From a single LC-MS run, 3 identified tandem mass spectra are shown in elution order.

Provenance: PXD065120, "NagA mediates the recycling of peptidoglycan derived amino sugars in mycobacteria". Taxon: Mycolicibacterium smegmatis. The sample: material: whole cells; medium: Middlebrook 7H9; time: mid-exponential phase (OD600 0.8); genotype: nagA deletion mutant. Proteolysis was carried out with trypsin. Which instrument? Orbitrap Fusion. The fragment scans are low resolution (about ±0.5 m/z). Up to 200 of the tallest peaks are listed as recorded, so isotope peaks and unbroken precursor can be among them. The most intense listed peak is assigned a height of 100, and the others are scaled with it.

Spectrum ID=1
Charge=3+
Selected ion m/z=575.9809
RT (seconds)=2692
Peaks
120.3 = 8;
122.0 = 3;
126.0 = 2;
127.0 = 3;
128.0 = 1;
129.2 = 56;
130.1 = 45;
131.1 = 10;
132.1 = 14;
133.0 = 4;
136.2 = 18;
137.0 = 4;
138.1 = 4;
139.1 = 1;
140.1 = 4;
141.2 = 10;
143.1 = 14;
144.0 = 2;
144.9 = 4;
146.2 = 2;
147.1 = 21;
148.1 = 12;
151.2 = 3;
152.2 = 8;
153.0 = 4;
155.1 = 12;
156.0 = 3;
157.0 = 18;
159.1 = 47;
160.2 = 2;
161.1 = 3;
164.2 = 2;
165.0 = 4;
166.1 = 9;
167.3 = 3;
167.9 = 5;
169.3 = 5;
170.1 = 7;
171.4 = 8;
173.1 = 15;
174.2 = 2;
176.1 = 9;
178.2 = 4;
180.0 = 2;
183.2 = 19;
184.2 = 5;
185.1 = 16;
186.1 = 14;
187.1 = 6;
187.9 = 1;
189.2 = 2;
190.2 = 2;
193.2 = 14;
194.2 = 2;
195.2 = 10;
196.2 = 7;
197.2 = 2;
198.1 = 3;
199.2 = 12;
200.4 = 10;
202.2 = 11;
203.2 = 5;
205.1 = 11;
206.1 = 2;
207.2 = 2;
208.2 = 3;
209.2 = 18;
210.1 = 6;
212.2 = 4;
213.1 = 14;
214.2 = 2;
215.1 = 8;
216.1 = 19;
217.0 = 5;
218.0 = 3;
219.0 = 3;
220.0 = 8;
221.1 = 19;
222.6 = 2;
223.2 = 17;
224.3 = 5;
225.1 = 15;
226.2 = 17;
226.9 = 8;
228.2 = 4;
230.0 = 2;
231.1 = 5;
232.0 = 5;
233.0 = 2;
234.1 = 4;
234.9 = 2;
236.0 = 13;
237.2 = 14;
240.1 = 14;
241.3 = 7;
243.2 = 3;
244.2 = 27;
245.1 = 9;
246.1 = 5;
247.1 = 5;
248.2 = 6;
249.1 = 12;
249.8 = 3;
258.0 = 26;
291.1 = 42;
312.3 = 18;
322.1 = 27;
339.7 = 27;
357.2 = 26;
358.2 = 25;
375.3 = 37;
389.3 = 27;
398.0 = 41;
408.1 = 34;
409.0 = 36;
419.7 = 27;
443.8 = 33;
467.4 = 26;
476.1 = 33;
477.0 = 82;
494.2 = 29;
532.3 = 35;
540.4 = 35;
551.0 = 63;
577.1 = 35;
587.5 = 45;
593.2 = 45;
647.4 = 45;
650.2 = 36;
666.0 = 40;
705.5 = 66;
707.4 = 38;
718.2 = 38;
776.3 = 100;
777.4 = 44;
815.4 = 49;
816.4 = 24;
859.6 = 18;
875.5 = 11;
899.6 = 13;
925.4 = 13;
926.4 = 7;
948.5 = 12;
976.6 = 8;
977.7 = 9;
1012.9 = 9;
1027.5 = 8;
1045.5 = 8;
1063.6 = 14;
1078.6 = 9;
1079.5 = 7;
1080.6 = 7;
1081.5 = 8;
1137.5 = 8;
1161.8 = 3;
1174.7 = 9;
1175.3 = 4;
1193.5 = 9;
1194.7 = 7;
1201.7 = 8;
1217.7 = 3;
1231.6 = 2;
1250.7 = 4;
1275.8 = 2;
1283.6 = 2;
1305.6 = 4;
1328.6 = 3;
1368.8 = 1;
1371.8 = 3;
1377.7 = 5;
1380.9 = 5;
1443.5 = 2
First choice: NPLAHLHQPDITLEK
How sure: 98%
Mass error: -0.1 ppm
Matched intensity: 14%
Bonds covered: 8 of 14
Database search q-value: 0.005
Ion assignments: 129.2 -> y1-H2O, 815.4 -> y7, 666.0 -> y11^2, 718.2 -> y6, 375.3 -> b10^3, 408.1 -> y7^2, 389.3 -> y3, 816.4 -> y7 iso1, 147.1 -> y1, 195.2 -> b2-NH3 or y3^2, 1193.5 -> y10, 1194.7 -> y10 iso1, 212.2 -> b2

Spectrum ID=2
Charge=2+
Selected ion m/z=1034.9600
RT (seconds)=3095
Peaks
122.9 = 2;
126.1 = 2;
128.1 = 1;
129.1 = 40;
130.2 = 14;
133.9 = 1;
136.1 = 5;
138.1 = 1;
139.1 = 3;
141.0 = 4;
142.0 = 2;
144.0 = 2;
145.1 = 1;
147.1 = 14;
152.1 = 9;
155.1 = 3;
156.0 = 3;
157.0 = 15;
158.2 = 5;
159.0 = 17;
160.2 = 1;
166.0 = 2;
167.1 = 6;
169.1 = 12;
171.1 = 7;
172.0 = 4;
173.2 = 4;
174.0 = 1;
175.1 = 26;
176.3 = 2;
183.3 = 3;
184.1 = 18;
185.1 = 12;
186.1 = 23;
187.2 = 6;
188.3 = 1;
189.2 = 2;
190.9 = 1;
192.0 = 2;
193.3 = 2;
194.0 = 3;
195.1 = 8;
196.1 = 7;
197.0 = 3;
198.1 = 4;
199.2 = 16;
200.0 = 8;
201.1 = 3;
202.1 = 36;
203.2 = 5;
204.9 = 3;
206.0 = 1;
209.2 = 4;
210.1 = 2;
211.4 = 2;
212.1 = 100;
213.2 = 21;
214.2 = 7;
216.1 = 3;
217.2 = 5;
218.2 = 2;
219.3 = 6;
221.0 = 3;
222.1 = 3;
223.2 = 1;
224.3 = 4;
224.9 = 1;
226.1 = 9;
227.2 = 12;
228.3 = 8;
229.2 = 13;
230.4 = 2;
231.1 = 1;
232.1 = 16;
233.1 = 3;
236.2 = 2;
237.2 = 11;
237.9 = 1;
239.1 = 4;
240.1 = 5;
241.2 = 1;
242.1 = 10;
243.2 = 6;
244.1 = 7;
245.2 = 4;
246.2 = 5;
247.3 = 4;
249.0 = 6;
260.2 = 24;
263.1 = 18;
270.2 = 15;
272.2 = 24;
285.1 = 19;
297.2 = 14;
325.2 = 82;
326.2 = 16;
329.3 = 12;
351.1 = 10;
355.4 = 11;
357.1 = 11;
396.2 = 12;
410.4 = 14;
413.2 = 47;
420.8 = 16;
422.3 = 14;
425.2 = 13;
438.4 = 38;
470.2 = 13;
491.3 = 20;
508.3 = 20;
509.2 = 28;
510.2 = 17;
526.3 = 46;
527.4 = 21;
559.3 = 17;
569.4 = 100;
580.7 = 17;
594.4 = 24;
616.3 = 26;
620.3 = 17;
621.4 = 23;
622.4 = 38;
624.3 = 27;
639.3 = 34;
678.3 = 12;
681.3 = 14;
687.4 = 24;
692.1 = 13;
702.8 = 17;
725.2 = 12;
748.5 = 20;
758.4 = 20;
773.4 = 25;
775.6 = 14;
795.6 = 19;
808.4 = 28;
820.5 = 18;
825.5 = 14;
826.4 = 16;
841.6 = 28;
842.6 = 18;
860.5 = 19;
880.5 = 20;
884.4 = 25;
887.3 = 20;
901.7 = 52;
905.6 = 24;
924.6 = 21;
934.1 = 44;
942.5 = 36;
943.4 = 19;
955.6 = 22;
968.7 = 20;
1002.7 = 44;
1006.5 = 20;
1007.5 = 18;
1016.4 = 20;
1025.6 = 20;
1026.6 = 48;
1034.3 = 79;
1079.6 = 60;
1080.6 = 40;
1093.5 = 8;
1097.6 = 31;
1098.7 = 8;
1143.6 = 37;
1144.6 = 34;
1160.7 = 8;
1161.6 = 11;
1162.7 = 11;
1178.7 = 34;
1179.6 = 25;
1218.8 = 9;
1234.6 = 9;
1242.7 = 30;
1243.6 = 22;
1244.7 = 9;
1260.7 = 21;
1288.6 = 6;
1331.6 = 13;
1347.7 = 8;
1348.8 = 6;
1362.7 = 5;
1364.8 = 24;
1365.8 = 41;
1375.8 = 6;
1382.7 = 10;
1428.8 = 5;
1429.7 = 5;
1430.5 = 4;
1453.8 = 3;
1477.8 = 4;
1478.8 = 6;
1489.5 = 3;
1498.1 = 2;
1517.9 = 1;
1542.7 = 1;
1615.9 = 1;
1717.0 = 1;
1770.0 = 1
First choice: M[+15.9949]DSTTGEAYAAAEADPVTPR
How sure: 99%
Mass error: -0.0 ppm
Matched intensity: 14%
Bonds covered: 11 of 19
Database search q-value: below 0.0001
Ion assignments: 569.4 -> y5, 1026.6 -> y10, 1097.6 -> y11, 1242.7 -> y12-H2O, 175.1 -> y1, 884.4 -> y8, 272.2 -> y2, 955.6 -> y9, 1243.6 -> y12-H2O iso1, 1260.7 -> y12, 860.5 -> y17^2, 263.1 -> b2, 157.0 -> y1-H2O, 1331.6 -> y13, 1098.7 -> y11 iso1, 136.1 -> imm Y

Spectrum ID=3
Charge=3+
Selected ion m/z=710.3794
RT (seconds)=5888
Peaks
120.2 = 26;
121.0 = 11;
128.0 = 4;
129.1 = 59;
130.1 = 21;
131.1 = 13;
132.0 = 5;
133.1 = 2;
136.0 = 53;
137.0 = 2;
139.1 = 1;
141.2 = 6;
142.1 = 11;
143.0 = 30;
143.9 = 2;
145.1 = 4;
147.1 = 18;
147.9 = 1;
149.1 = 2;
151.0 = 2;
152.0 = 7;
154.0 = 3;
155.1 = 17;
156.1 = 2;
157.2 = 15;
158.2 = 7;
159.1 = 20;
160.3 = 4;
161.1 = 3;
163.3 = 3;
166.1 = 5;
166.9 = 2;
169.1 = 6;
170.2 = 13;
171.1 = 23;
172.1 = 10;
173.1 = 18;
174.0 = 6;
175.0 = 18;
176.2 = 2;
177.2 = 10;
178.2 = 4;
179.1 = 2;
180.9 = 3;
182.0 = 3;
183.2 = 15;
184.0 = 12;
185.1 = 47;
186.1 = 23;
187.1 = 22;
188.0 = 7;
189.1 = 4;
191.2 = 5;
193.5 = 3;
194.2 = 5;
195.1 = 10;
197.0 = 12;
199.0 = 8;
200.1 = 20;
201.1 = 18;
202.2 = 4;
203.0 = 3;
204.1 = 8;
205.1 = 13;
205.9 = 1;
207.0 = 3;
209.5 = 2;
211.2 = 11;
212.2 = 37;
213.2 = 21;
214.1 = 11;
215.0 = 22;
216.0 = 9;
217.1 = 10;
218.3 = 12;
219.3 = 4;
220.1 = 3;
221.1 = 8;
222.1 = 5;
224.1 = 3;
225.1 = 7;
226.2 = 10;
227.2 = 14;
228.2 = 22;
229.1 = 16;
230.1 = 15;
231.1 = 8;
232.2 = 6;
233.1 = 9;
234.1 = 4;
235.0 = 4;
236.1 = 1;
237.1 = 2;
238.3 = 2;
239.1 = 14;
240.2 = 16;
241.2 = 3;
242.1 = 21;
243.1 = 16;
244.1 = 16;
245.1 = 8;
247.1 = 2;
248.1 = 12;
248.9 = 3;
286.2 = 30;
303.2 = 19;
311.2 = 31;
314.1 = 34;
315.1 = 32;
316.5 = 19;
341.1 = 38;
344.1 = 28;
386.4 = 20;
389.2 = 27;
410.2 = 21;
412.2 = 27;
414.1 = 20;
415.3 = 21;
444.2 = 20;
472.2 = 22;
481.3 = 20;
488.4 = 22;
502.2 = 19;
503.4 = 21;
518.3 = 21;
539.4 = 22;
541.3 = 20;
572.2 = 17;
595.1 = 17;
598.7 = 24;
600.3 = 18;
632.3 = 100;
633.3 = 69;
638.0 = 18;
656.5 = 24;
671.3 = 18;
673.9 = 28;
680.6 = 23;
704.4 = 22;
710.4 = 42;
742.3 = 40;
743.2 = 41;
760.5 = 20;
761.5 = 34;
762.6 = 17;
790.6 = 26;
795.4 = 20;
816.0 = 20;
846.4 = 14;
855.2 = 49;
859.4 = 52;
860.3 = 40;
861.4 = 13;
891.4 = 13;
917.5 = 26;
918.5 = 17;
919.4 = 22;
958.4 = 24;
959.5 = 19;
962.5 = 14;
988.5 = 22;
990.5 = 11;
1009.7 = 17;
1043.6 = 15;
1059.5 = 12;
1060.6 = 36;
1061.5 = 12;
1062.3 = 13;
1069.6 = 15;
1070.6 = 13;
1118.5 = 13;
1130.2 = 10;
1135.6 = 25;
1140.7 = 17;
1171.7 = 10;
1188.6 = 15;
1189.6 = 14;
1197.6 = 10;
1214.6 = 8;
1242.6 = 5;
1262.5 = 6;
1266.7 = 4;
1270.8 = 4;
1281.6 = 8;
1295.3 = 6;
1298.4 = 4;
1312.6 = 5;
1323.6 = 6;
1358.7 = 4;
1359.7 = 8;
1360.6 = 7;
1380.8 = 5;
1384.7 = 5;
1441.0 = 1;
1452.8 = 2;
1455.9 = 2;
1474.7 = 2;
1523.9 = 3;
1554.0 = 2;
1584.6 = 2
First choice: GAADVALFGIQQVVQPTDATK
How sure: 99%
Mass error: -0.0 ppm
Matched intensity: 14%
Bonds covered: 12 of 20
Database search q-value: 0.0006
Ion assignments: 632.3 -> y6, 129.1 -> b2, 859.4 -> y8, 120.2 -> imm F, 958.4 -> y9, 518.3 -> y5-NH3, 200.1 -> b3, 414.1 -> b5, 760.5 -> y7, 147.1 -> y1, 1043.6 -> b11, 248.1 -> y2, 1171.7 -> b12, 1214.6 -> y11, 1384.7 -> y13, 1270.8 -> b13, 182.0 -> b3-H2O